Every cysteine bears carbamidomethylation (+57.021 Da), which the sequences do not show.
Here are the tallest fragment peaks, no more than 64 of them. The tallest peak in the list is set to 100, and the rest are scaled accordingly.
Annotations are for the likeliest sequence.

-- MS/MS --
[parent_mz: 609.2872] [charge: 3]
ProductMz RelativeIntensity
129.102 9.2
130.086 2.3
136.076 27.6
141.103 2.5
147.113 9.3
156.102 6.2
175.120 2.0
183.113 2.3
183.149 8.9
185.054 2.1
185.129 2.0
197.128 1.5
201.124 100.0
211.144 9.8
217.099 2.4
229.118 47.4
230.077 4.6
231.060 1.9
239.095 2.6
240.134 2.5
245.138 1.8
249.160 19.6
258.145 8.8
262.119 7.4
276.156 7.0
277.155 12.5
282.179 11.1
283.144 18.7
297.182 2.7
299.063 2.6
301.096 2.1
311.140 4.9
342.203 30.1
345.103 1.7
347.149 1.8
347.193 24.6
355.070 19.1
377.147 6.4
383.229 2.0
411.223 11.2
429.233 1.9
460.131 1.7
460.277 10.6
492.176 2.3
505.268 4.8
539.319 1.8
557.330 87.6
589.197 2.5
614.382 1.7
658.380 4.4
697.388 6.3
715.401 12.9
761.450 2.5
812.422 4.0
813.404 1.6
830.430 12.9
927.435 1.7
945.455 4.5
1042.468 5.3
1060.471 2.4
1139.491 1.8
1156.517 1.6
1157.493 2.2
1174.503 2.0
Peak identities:
147.113  y1
276.156  y2
347.193  y3
460.277  y4
557.330  y5
658.380  y6
715.401  y7
830.430  y8
945.455  y9
1060.471  y10
229.118  b2
342.203  b3
505.268  b4
129.102  y1-H2O
130.086  y1-NH3
258.145  y2-H2O
539.319  y5-H2O
697.388  y7-H2O
812.422  y8-H2O
813.404  y8-NH3
927.435  y9-H2O
1042.468  y10-H2O
1156.517  y11-H2O
1157.493  y11-NH3
201.124  a2
183.149  int. PL-CO
185.129  int. LA
211.144  int. PL
230.077  int. ND
231.060  int. DD
249.160  int. LY-CO
262.119  int. FN
277.155  int. LY
282.179  int. PLA
283.144  int. YF-CO
311.140  int. YF
345.103  int. NDD
377.147  int. FND
383.229  int. TPLA
411.223  int. PLAE
460.131  int. NDDD
492.176  int. FNDD
136.076  Y immonium
Best hit: DILYFNDDDGTPLAEK (prob. 0.99)
Modifications: none
Bonds covered: 13 of 15
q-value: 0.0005
Precursor neutral mass: 1824.840 Da
Residues whose order the peaks leave open: D1-I2, F5-N6

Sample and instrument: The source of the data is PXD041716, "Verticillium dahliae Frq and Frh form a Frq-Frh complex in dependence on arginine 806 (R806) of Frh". Sample from Verticillium dahliae JR2. Recorded for this sample: strain: JR2; material: mycelium; medium: simulated xylem medium; time: 2 days; extract: GFP pull-down eluate. The proteins were cleaved with trypsin. The data come from Q Exactive HF. Fragment m/z values are singly charged equivalents where a charge could be assigned, and as recorded otherwise.